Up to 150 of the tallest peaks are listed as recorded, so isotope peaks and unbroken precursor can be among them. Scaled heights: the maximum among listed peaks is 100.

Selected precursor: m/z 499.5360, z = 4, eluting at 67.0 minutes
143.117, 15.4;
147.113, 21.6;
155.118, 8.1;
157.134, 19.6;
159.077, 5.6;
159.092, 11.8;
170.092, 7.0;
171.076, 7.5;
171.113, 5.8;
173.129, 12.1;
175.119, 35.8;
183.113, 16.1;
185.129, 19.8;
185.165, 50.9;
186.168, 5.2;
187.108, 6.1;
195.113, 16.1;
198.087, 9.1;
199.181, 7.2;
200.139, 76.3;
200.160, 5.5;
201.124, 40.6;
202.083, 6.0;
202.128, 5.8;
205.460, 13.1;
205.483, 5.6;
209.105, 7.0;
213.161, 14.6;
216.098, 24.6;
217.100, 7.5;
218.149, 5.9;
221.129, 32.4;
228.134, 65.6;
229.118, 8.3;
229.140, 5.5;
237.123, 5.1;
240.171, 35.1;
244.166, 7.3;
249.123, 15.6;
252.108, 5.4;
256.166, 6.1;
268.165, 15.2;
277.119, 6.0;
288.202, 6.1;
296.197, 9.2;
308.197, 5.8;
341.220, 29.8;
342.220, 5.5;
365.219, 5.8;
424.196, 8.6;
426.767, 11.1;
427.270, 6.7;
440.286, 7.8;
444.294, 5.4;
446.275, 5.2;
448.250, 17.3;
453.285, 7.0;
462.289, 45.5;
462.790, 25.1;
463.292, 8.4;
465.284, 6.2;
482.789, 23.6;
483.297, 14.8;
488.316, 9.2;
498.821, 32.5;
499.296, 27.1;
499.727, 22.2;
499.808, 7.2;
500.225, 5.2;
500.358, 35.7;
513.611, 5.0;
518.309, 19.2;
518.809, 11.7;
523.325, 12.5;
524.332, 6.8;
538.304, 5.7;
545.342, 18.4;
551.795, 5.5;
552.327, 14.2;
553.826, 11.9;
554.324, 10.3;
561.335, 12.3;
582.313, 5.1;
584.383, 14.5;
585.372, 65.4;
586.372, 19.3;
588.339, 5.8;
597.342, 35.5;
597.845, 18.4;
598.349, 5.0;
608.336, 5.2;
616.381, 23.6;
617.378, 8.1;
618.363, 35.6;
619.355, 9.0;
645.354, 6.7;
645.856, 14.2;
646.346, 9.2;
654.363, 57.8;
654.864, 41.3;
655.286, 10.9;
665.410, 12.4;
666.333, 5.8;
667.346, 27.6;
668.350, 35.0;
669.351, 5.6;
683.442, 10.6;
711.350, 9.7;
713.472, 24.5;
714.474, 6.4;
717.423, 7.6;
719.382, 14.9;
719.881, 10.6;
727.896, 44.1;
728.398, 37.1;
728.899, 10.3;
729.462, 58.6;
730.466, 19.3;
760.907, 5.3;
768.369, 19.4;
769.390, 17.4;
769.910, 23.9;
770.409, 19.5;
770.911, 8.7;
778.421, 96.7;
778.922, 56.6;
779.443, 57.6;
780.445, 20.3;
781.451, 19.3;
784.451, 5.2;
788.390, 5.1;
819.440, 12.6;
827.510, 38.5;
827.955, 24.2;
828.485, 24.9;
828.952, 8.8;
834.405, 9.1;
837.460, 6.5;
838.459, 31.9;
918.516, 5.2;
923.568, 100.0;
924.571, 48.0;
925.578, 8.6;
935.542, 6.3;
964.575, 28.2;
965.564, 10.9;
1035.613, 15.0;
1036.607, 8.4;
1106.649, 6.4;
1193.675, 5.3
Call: [+57.0215]-VALVTFNSAAHNKPSLIR, probability 0.55; alternatively anything else, probability 0.45
Neutral mass: 1994.115 Da
Peak labels:
m/z 175.119: y1
m/z 200.139: a2
m/z 228.134: b2
m/z 229.140: b2 M+1
m/z 288.202: y2
m/z 341.220: b3
m/z 342.220: b3 M+1
m/z 440.286: b4
m/z 482.789: y8++
m/z 488.316: y4
m/z 518.309: y9++
m/z 518.809: y9++ M+1
m/z 523.325: b5-H2O
m/z 524.332: b5-H2O M+1
m/z 553.826: y10++
m/z 554.324: y10++ M+1
m/z 585.372: y5
m/z 586.372: y5 M+1
m/z 588.339: y11-H2O++
m/z 597.342: y11++
m/z 597.845: y11++ M+1
m/z 598.349: y11++ M+2
m/z 645.354: y12-H2O++
m/z 645.856: y12-NH3++
m/z 654.363: y12++
m/z 654.864: y12++ M+1
m/z 713.472: y6
m/z 714.474: y6 M+1
m/z 719.382: y13-NH3++
m/z 719.881: y13-NH3++ M+1
m/z 727.896: y13++
m/z 728.398: y13++ M+1
m/z 728.899: y13++ M+2
m/z 769.910: y14-NH3++
m/z 770.409: y14-NH3++ M+1
m/z 770.911: y14-NH3++ M+2
m/z 778.421: y14++
m/z 778.922: y14++ M+1
m/z 819.440: y15-NH3++
m/z 827.510: y7
m/z 827.955: y15++
m/z 964.575: y8
m/z 1035.613: y9
m/z 1106.649: y10
m/z 1193.675: y11

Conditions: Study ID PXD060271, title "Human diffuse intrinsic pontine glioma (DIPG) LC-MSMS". The sample was obtained from Homo sapiens. Experimental condition: material: cells; extract: anti-Flag immunoprecipitation. Peptides were generated by digestion with trypsin. How were the spectra acquired? On Q Exactive HF, using HCD.